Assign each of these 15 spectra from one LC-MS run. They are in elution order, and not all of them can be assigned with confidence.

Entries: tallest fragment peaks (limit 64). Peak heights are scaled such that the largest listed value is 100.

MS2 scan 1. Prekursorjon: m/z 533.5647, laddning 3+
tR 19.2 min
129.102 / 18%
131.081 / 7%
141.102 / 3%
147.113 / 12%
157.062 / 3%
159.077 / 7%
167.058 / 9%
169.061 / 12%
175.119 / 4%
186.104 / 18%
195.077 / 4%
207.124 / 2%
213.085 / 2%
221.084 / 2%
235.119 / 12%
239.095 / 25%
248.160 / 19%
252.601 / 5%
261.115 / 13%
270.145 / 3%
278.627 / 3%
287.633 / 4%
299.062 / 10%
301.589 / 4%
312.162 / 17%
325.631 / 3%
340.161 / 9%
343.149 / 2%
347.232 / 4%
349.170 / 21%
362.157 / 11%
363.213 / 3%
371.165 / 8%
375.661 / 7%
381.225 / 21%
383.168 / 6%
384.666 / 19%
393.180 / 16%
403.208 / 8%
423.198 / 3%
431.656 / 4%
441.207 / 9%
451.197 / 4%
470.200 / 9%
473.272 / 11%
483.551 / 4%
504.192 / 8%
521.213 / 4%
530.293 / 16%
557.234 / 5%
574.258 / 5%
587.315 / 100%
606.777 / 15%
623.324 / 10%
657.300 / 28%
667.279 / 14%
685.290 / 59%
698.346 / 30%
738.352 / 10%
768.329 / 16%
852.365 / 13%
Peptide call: ASSHSSQTQGGGS[+79.9663]VTK
Confidence in the match: near certain, 98%
Matched peaks:
m/z 129.102: y1-H2O
m/z 131.081: a2
m/z 147.113: y1
m/z 159.077: b2
m/z 248.160: y2
m/z 343.149: b7++
m/z 347.232: y3
m/z 383.168: b4
m/z 384.666: b8-H2O++
m/z 470.200: b5
m/z 473.272: y5-H3PO4
m/z 530.293: y6-H3PO4
m/z 557.234: b6
m/z 587.315: y7-H3PO4
m/z 657.300: a7
m/z 667.279: b7-H2O
m/z 685.290: b7
m/z 768.329: b8-H2O

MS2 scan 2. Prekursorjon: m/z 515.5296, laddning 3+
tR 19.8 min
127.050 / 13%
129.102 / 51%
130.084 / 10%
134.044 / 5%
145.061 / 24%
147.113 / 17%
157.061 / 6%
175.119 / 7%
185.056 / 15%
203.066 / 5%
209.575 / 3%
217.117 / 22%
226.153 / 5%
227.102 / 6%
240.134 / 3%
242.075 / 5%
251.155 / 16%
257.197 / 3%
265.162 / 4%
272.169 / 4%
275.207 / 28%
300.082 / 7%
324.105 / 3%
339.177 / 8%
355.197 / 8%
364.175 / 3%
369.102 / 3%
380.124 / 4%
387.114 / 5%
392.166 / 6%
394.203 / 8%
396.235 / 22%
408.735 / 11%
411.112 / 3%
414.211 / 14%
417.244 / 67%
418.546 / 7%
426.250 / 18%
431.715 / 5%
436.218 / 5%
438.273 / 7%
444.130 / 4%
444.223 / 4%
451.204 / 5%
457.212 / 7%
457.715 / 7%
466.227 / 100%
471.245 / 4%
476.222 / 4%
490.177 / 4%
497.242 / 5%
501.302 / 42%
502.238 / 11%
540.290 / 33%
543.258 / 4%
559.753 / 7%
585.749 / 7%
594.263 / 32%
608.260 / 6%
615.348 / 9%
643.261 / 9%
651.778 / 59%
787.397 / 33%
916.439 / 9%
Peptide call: GSDS[+79.9663]DSEGDNPEKK
Confidence in the match: near certain, 98%
Matched peaks:
m/z 127.050: b2-H2O
m/z 129.102: y1-H2O
m/z 130.084: y1-NH3
m/z 145.061: b2
m/z 147.113: y1
m/z 242.075: b3-H2O
m/z 251.155: y4++
m/z 257.197: y2-H2O
m/z 275.207: y2
m/z 355.197: PEK internal
m/z 394.203: y7++
m/z 444.130: b5-H3PO4
m/z 501.302: y4
m/z 502.238: y9++
m/z 559.753: y10++
m/z 594.263: y11-H3PO4++
m/z 615.348: y5
m/z 643.261: y11++
m/z 651.778: y12-H3PO4++
m/z 787.397: y7
m/z 916.439: y8

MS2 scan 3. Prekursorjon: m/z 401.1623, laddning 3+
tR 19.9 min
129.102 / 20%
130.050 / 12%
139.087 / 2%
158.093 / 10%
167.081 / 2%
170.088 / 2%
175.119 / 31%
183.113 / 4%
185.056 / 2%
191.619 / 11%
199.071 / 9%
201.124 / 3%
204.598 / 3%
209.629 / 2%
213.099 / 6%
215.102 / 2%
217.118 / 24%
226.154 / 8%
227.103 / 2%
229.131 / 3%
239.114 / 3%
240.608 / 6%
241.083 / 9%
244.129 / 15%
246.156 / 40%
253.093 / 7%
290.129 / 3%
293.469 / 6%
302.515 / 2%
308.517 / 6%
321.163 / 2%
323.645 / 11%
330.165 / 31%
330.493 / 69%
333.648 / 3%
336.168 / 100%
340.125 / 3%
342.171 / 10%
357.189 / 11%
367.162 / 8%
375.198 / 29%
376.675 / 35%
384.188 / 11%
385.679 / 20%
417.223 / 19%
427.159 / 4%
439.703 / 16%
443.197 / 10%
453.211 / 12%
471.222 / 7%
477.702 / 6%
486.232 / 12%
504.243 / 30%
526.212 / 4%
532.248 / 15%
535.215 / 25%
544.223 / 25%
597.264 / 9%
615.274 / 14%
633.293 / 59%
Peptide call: KDS[+79.9663]ASEEEAR
Confidence in the match: toss-up, 60%
Close rivals: KDSAS[+79.9663]EEEAR [toss-up, 40%]
Matched peaks, taking the likeliest candidate:
m/z 158.093: y1-NH3
m/z 175.119: y1
m/z 227.103: b2-NH3
m/z 229.131: y2-NH3
m/z 244.129: b2
m/z 246.156: y2
m/z 357.189: y3-H2O
m/z 375.198: y3
m/z 384.188: b4-H3PO4
m/z 471.222: b5-H3PO4
m/z 486.232: y4-H2O
m/z 504.243: y4
m/z 615.274: y5-H2O

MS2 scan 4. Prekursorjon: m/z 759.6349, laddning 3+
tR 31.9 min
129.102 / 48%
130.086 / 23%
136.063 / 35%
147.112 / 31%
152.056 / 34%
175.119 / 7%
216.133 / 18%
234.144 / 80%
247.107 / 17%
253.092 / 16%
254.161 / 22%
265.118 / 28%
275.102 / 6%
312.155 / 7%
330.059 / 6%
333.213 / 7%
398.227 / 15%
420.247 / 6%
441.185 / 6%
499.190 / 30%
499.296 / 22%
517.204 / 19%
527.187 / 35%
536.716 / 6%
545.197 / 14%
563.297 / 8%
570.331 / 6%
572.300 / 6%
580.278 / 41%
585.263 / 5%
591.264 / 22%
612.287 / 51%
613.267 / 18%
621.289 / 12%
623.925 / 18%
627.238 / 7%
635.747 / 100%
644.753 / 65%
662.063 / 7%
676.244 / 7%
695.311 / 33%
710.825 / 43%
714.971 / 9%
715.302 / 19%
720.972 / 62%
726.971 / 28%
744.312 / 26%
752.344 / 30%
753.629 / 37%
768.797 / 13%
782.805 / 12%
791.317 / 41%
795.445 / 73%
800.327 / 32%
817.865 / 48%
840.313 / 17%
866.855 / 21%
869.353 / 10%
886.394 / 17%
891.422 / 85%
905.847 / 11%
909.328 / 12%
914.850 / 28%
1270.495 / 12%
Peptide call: EYDHMNGSRES[+79.9663]PVDC[+57.0215]SVSK
Confidence in the match: likely, 75%
Close rivals: EYDHMNGS[+79.9663]RESPVDC[+57.0215]SVSK [long shot, 25%]
Matched peaks, taking the likeliest candidate:
m/z 129.102: y1-H2O
m/z 130.086: y1-NH3
m/z 147.112: y1
m/z 216.133: y2-H2O
m/z 234.144: y2
m/z 253.092: DH internal
m/z 265.118: a2
m/z 275.102: b2-H2O
m/z 312.155: PVD internal
m/z 333.213: y3
m/z 420.247: y4
m/z 517.204: a4
m/z 527.187: b4-H2O
m/z 536.716: b9-H2O++
m/z 545.197: b4
m/z 580.278: y5
m/z 623.925: y16+++
m/z 644.753: b11-H3PO4++
m/z 676.244: b5
m/z 695.311: y6
m/z 726.971: precursor-H3PO4+++
m/z 744.312: y13++
m/z 752.344: y14-H3PO4++
m/z 753.629: precursor-H2O+++
m/z 782.805: b13-H2O++
m/z 800.327: b14-H3PO4++
m/z 817.865: y15-H3PO4++
m/z 840.313: b14-H2O++
m/z 866.855: y15++
m/z 886.394: y16-H3PO4++
m/z 891.422: y8

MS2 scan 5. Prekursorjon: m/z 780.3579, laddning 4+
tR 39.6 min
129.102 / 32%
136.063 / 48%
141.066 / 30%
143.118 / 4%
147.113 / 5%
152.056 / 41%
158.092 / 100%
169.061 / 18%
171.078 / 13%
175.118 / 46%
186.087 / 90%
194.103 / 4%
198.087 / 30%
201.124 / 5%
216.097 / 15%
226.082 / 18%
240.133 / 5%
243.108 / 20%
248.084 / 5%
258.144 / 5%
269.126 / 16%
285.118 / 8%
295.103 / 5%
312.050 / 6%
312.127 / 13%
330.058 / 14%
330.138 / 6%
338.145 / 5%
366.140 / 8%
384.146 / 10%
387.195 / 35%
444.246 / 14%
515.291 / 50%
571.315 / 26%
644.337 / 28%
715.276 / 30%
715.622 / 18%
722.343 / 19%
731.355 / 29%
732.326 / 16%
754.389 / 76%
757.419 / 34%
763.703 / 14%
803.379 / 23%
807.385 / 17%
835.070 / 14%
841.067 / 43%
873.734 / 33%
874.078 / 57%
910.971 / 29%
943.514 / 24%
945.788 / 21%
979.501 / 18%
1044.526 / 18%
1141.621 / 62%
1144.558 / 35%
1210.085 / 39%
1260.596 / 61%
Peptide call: NAGSAVTMSDEHANKPAES[+79.9663]PTSVLEKPDR
Confidence in the match: near certain, 99%
Matched peaks:
m/z 158.092: a2
m/z 169.061: b2-NH3
m/z 175.118: y1
m/z 186.087: b2
m/z 194.103: y3++
m/z 198.087: AGS-H2O internal
m/z 201.124: VT internal
m/z 216.097: AGS internal
m/z 226.082: b3-NH3
m/z 240.133: EK-H2O internal
m/z 243.108: b3
m/z 258.144: EK internal
m/z 312.127: b4-H2O
m/z 330.138: b4
m/z 338.145: EHA internal
m/z 384.146: b5-NH3
m/z 387.195: y3
m/z 515.291: y4
m/z 571.315: y10++
m/z 644.337: y5
m/z 732.326: b8
m/z 754.389: y14-H3PO4++
m/z 757.419: y6
m/z 803.379: y14++
m/z 873.734: y23+++
m/z 910.971: y17-H3PO4++
m/z 943.514: y8
m/z 979.501: y18-H3PO4++
m/z 1141.621: y10

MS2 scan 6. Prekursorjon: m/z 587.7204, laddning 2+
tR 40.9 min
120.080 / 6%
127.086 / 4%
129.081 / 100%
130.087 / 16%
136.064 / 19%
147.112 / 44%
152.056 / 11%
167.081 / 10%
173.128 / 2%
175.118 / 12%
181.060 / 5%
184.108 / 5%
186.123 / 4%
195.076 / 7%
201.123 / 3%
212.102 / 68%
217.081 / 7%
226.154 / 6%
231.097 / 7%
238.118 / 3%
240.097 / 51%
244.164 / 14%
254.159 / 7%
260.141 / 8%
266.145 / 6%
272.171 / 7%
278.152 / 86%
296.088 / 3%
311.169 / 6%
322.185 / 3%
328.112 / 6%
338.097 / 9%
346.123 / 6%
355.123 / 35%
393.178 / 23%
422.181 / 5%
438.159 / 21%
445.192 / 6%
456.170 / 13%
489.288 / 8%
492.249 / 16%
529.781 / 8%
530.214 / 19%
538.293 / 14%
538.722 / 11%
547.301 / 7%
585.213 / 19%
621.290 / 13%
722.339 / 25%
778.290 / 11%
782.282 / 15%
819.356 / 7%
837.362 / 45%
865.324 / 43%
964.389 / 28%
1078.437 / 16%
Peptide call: [+42.0106]-S[+79.9663]QDTEVDMK
Confidence in the match: near certain, 99%
Matched peaks:
m/z 130.087: y1-NH3
m/z 147.112: y1
m/z 217.081: DT internal
m/z 231.097: TE internal
m/z 240.097: b2-H3PO4
m/z 260.141: y2-H2O
m/z 278.152: y2
m/z 328.112: DTE-H2O internal
m/z 346.123: DTE internal
m/z 355.123: b3-H3PO4
m/z 393.178: y3
m/z 445.192: DTEV internal
m/z 456.170: b4-H3PO4
m/z 492.249: y4
m/z 585.213: b5-H3PO4
m/z 621.290: y5
m/z 722.339: y6
m/z 819.356: y7-H2O
m/z 837.362: y7

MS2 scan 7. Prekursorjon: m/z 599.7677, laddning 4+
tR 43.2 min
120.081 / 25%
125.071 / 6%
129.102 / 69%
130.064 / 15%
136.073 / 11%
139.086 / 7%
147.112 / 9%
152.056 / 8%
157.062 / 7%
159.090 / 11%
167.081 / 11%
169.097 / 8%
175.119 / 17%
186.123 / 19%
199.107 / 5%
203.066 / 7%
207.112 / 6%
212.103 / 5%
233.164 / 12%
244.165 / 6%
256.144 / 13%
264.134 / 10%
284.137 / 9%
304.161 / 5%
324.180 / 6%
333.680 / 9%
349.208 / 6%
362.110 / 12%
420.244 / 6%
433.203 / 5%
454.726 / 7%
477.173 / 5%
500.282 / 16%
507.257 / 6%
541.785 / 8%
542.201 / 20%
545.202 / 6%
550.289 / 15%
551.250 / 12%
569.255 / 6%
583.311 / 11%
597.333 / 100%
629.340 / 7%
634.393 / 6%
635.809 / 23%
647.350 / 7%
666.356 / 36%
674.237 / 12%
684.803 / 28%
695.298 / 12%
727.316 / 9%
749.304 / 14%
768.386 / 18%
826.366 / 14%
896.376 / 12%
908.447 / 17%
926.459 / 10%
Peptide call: GKPPS[+79.9663]PTPWSGSNMKS[+79.9663]PPVER
Confidence in the match: likely, 75%
Close rivals: GKPPSPT[+79.9663]PWSGSNMKS[+79.9663]PPVER [long shot, 15%]
Matched peaks, taking the likeliest candidate:
m/z 159.090: imm W
m/z 169.097: b2-NH3
m/z 175.119: y1
m/z 186.123: b2
m/z 199.107: PT internal
m/z 256.144: PW-CO internal
m/z 284.137: PW internal
m/z 304.161: y2
m/z 324.180: b7-H3PO4++
m/z 333.680: y6-H3PO4++
m/z 362.110: PPS[+79.9663] internal
m/z 500.282: y4
m/z 551.250: y14+++
m/z 569.255: y9++
m/z 597.333: y5
m/z 635.809: y12-H3PO4++
m/z 647.350: b7-H3PO4
m/z 666.356: y6-H3PO4
m/z 684.803: y12++
m/z 727.316: b7-H2O
m/z 826.366: y14++

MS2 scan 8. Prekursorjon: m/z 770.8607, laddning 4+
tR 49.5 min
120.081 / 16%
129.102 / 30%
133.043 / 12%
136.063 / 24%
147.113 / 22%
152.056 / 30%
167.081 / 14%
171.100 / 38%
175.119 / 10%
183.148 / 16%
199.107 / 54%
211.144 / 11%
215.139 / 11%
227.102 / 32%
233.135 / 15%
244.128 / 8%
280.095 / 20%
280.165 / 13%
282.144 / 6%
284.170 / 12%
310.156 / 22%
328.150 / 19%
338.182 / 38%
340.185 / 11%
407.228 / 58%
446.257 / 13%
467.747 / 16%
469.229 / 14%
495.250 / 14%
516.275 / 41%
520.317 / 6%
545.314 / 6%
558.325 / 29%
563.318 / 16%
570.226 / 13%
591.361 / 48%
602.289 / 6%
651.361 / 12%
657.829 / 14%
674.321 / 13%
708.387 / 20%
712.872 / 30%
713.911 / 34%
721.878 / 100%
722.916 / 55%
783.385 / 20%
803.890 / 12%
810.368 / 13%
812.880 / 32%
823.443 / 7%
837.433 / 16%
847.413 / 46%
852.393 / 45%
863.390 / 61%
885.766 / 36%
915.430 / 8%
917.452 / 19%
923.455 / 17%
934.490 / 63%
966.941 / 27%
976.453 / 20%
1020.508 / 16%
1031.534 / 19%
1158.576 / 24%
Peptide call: TPEPLEEFPKREDQEGS[+79.9663]PPETSLPYK
Confidence in the match: very likely, 90%
Matched peaks:
m/z 120.081: imm F
m/z 129.102: y1-H2O
m/z 147.113: y1
m/z 199.107: b2
m/z 328.150: b3
m/z 340.185: EPL internal
m/z 407.228: y3
m/z 467.747: y8++
m/z 469.229: EPLE internal
m/z 516.275: y9++
m/z 520.317: y4
m/z 708.387: y6
m/z 837.433: y7
m/z 917.452: y8-NH3
m/z 934.490: y8
m/z 976.453: b17-H3PO4++
m/z 1020.508: y18-H3PO4++
m/z 1031.534: y9

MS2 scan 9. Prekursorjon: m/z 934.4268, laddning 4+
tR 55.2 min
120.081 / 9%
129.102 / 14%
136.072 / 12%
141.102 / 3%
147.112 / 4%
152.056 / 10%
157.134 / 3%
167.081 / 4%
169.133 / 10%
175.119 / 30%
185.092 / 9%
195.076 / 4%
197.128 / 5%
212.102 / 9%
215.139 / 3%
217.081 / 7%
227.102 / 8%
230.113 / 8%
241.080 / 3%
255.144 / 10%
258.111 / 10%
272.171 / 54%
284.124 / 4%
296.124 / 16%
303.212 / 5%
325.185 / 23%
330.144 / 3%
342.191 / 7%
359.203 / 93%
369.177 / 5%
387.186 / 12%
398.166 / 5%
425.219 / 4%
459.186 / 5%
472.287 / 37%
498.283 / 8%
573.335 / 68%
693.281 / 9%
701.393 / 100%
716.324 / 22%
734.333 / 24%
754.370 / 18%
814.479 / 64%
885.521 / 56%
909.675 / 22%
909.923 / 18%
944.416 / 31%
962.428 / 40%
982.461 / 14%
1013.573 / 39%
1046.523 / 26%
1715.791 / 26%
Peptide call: EKEPSYPMPVQETQAPES[+79.9663]PGENSEQALQTLSPR
Confidence in the match: very likely, 85%
Close rivals: EKEPSYPMPVQETQAPESPGENS[+79.9663]EQALQTLSPR [long shot, 5%]
Matched peaks, taking the likeliest candidate:
m/z 169.133: PV-CO internal
m/z 175.119: y1
m/z 185.092: b3-H2O++
m/z 197.128: PV internal
m/z 212.102: TQ-H2O internal
m/z 215.139: TL internal
m/z 217.081: SE internal
m/z 227.102: EP internal
m/z 230.113: TQ internal
m/z 255.144: y2-NH3
m/z 258.111: QE internal
m/z 272.171: y2
m/z 284.124: PGE internal
m/z 325.185: PVQ internal
m/z 342.191: y6-H2O++
m/z 359.203: y3
m/z 369.177: b3-H2O
m/z 387.186: b3
m/z 398.166: PGEN internal
m/z 425.219: PMPV internal
m/z 459.186: NSEQ internal
m/z 472.287: y4
m/z 498.283: y9-H2O++
m/z 573.335: y5
m/z 701.393: y6
m/z 716.324: b6-H2O
m/z 734.333: b6
m/z 814.479: y7
m/z 885.521: y8
m/z 944.416: b8-H2O
m/z 962.428: b8
m/z 1013.573: y9
m/z 1715.791: b15

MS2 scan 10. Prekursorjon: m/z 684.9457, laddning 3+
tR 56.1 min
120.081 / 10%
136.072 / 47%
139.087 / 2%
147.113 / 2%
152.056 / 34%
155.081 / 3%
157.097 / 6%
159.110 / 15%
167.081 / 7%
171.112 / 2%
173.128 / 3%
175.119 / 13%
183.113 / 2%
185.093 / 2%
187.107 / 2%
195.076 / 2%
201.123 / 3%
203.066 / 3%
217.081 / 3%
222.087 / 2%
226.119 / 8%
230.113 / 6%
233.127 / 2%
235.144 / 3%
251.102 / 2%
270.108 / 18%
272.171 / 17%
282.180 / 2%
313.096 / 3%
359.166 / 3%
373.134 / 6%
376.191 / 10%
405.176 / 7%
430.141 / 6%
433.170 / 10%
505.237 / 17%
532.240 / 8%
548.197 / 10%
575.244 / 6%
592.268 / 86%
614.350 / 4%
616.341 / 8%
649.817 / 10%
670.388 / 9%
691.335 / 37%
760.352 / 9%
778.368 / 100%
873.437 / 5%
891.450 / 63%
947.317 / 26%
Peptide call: DSS[+79.9663]TC[+57.0215]PGDYVLSVSENSR
Confidence in the match: toss-up, 40%
Close rivals: DSST[+79.9663]C[+57.0215]PGDYVLSVSENSR [toss-up, 40%]; DSSTC[+57.0215]PGDY[+79.9663]VLSVSENSR [long shot, 10%]
Matched peaks, taking the likeliest candidate:
m/z 155.081: PG internal
m/z 173.128: LS-CO internal
m/z 175.119: y1
m/z 183.113: LS-H2O internal
m/z 187.107: SV internal
m/z 201.123: LS internal
m/z 203.066: b2
m/z 217.081: SE internal
m/z 270.108: PGD internal
m/z 359.166: y3-NH3
m/z 373.134: b4-H3PO4
m/z 376.191: y3
m/z 430.141: C[+57.0215]PGD internal
m/z 433.170: PGDY internal
m/z 505.237: y4
m/z 532.240: PGDYV internal
m/z 575.244: y5-NH3
m/z 592.268: y5
m/z 691.335: y6
m/z 760.352: y7-H2O
m/z 778.368: y7
m/z 873.437: y8-H2O
m/z 891.450: y8

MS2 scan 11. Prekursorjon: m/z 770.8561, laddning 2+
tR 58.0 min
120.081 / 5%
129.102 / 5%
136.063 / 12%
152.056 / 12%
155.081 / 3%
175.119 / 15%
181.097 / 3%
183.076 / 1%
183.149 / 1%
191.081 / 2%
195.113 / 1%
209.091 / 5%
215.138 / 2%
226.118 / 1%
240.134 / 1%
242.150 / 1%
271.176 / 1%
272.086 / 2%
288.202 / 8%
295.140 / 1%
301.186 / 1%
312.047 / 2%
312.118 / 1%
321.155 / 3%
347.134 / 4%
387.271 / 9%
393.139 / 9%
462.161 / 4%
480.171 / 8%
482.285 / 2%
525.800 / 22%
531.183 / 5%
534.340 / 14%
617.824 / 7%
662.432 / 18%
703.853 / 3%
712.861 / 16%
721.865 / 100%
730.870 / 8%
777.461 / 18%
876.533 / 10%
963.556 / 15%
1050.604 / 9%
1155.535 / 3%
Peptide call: [-17.0265]-QPS[+79.9663]DSSVDKFVLR
Confidence in the match: near certain, 99%
Matched peaks:
m/z 120.081: imm F
m/z 175.119: y1
m/z 181.097: a2
m/z 191.081: b2-H2O
m/z 209.091: b2
m/z 271.176: y2-NH3
m/z 288.202: y2
m/z 387.271: y3
m/z 393.139: b4-H3PO4
m/z 480.171: b5-H3PO4
m/z 482.285: y8++
m/z 525.800: y9++
m/z 534.340: y4
m/z 617.824: y11-H3PO4++
m/z 662.432: y5
m/z 721.865: precursor-H3PO4++
m/z 777.461: y6
m/z 876.533: y7
m/z 963.556: y8
m/z 1155.535: b11-H3PO4

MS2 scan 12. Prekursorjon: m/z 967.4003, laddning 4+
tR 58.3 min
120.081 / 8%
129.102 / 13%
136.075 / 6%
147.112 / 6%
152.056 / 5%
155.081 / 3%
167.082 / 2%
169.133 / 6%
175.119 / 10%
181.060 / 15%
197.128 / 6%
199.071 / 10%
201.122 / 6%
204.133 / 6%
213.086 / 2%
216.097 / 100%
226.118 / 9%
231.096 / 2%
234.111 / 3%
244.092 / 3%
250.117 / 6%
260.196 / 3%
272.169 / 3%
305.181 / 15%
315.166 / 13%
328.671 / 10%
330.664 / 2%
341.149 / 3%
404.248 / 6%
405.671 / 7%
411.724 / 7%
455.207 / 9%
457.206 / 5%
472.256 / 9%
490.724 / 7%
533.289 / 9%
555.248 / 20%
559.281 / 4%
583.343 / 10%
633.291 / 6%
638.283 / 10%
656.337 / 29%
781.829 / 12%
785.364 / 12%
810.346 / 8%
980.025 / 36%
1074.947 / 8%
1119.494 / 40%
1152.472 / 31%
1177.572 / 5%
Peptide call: SQVPPFDS[+79.9663]HEVAEVGFS[+79.9663]SNDDEDKDDDVIEVTGK
Confidence in the match: long shot, 35%
Close rivals: SQVPPFDS[+79.9663]HEVAEVGFSS[+79.9663]NDDEDKDDDVIEVTGK [long shot, 30%]; SQVPPFDSHEVAEVGFS[+79.9663]S[+79.9663]NDDEDKDDDVIEVTGK [long shot, 20%]
Matched peaks, taking the likeliest candidate:
m/z 120.081: imm F
m/z 129.102: y1-H2O
m/z 147.112: y1
m/z 169.133: VP-CO internal
m/z 197.128: VP internal
m/z 199.071: b2-NH3
m/z 201.122: VT internal
m/z 204.133: y2
m/z 216.097: b2
m/z 305.181: y3
m/z 315.166: b3
m/z 404.248: y4
m/z 457.206: PPFD internal
m/z 533.289: y5
m/z 656.337: b6

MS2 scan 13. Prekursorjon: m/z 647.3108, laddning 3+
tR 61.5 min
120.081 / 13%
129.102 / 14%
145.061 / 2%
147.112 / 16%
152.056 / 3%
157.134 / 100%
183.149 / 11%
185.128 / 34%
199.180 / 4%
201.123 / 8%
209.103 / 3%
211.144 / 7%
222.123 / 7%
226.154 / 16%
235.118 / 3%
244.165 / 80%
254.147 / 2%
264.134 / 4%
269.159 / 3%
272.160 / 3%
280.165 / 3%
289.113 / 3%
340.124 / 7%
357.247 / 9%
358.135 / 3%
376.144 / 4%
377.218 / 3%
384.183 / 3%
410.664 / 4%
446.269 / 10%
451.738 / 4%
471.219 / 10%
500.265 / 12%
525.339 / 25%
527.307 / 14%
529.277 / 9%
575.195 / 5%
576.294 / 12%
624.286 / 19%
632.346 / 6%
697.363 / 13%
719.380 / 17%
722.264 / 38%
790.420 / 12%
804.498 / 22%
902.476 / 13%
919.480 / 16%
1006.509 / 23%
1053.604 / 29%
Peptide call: ALSSGGSITS[+79.9663]PPLS[+79.9663]PALPK
Confidence in the match: long shot, 30%
Close rivals: ALSSGGS[+79.9663]ITSPPLS[+79.9663]PALPK [long shot, 25%]; ALSSGGSIT[+79.9663]SPPLS[+79.9663]PALPK [long shot, 20%]; ALSS[+79.9663]GGSITSPPLS[+79.9663]PALPK [long shot, 10%]; another sequence or form [long shot, 15%]
Matched peaks, taking the likeliest candidate:
m/z 129.102: y1-H2O
m/z 145.061: SG internal
m/z 147.112: y1
m/z 157.134: a2
m/z 183.149: PL-CO internal
m/z 185.128: b2
m/z 201.123: LS internal
m/z 211.144: PL internal
m/z 226.154: y2-H2O
m/z 244.165: y2
m/z 254.147: b3-H2O
m/z 272.160: b3
m/z 289.113: SSGG internal
m/z 357.247: y3
m/z 451.738: y8++
m/z 500.265: y9++
m/z 525.339: y5
m/z 804.498: y8-H3PO4
m/z 902.476: y8

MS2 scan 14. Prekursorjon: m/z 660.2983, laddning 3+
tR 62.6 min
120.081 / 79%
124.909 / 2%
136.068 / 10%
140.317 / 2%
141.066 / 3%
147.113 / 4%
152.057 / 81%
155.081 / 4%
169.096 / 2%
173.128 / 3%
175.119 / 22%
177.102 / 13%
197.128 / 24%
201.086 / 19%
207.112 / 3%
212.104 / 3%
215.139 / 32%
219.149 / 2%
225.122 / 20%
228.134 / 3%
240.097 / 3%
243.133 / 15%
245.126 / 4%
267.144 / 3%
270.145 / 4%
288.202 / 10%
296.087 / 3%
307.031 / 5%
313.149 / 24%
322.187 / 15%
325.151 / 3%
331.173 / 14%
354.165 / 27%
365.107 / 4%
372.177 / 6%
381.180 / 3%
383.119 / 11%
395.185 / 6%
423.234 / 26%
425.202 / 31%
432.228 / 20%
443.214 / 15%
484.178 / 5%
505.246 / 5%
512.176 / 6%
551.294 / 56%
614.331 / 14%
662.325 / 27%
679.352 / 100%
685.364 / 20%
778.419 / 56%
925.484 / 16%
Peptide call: EIEAIES[+79.9663]DSFVQQTFR
Confidence in the match: likely, 80%
Close rivals: EIEAIESDS[+79.9663]FVQQTFR [long shot, 20%]
Matched peaks, taking the likeliest candidate:
m/z 120.081: imm F
m/z 175.119: y1
m/z 201.086: EA internal
m/z 215.139: a2
m/z 225.122: b2-H2O
m/z 228.134: VQ internal
m/z 243.133: b2
m/z 267.144: y4-H2O++
m/z 322.187: y2
m/z 331.173: y5-H2O++
m/z 354.165: b3-H2O
m/z 372.177: b3
m/z 423.234: y3
m/z 425.202: b4-H2O
m/z 443.214: b4
m/z 551.294: y4
m/z 662.325: y5-NH3
m/z 679.352: y5
m/z 778.419: y6
m/z 925.484: y7

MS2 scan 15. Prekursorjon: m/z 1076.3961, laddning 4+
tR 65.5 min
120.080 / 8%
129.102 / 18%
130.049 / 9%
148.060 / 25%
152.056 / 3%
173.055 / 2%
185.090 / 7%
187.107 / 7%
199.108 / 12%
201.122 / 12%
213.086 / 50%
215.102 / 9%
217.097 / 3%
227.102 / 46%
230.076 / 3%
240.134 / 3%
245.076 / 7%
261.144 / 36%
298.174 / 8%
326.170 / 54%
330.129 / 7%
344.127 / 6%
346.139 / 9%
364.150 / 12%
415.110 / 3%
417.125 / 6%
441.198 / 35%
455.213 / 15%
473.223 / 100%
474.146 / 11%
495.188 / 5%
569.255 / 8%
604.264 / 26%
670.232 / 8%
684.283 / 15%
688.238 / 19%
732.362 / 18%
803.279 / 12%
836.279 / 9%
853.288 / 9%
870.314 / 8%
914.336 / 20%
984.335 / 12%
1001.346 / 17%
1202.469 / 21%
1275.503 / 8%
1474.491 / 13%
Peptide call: FSEMM[+15.9949]NNMGGDEDVDLPEVDGADDDSQDS[+79.9663]DDEKMPDLE
Confidence in the match: likely, 75%
Close rivals: FSEMM[+15.9949]NNMGGDEDVDLPEVDGADDDS[+79.9663]QDSDDEKMPDLE [long shot, 10%]
Matched peaks, taking the likeliest candidate:
m/z 120.080: imm F
m/z 130.049: y1-H2O
m/z 148.060: y1
m/z 173.055: GD internal
m/z 185.090: PD-CO internal
m/z 187.107: DV-CO internal
m/z 199.108: PE-CO internal
m/z 213.086: PD internal
m/z 215.102: DV internal
m/z 217.097: b2-H2O
m/z 227.102: PE internal
m/z 230.076: GGD internal
m/z 245.076: DE internal
m/z 261.144: y2
m/z 326.170: DLP internal
m/z 330.129: DVD internal
m/z 344.127: MPD internal
m/z 346.139: b3-H2O
m/z 364.150: b3
m/z 417.125: GDED internal
m/z 441.198: PEVD internal
m/z 455.213: y4-H2O
m/z 473.223: y4
m/z 495.188: b4
m/z 569.255: PEVDGA internal
m/z 604.264: y5
m/z 732.362: y6
m/z 853.288: b7-NH3
m/z 870.314: b7
m/z 1001.346: b8
m/z 1202.469: y22-H3PO4++
m/z 1275.503: y11-H3PO4
m/z 1474.491: b13

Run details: Material from Homo sapiens was analysed. Recorded for this sample: material: cancer cell line. The proteins had been digested by trypsin. Spectra were acquired on Q Exactive Plus.